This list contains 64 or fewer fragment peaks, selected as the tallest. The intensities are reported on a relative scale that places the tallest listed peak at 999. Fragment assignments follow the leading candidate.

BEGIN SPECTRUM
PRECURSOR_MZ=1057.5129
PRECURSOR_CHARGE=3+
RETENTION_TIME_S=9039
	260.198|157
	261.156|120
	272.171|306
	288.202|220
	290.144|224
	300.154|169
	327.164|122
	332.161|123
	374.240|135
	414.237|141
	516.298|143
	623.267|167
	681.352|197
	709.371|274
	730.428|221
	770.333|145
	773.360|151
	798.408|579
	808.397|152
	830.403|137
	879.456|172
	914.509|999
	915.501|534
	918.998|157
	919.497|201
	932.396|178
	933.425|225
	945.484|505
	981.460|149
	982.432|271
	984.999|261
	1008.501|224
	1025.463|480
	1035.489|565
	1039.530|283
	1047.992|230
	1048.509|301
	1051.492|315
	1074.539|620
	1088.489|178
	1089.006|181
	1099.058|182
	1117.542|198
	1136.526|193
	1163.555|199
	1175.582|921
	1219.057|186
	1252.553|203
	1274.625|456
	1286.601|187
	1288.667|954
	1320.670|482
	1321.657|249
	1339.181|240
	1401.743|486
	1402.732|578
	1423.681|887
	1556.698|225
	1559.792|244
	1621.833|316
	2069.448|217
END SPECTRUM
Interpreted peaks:
- y2 +LR, 288.202
- y7, 730.428
- y9 +PS, 914.509
- y10 +C(+57.02), 1074.539
- y11 +T, 1175.582
- y12 +L, 1288.667
- y13 +I, 1401.743
- y15 +GY, 1621.833
- b5, 623.267
- b6 +F, 770.333
- b17++, 1048.509
- prec-NH3+++, 1051.492
Candidate sequences: {"SKDYEFMWNPHLGYILTC(+57.02)PSNLGTGLR at M+1": "85%", "SKDYEFMWN(+0.98)PHLGYILTC(+57.02)PSNLGTGLR": "5%"}
Either deamidation, or the instrument picked a heavier isotope.
Modified residues: carbamidomethylation on C18; Calculated monoisotopic mass: 3168.5161 Da; Intensity explained: 31%; Protein: Creatine kinase B-type (CKB, P12277); Location: 266-292

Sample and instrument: Source species: Homo sapiens. The study asks how the preservation method of human colon mucosal biopsies affects quantitative proteome results. Biopsies from two healthy participants were snap frozen, stored in RNAlater, or formalin-fixed and paraffin-embedded either immediately or after 30 min at room temperature. Three biopsies per method and participant were analysed by label-free proteomics. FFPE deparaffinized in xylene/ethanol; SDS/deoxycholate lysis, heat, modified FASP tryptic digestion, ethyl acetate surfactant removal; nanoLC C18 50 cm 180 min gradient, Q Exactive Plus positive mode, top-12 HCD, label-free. The enzyme used for digestion was trypsin. Frag. method: HCD.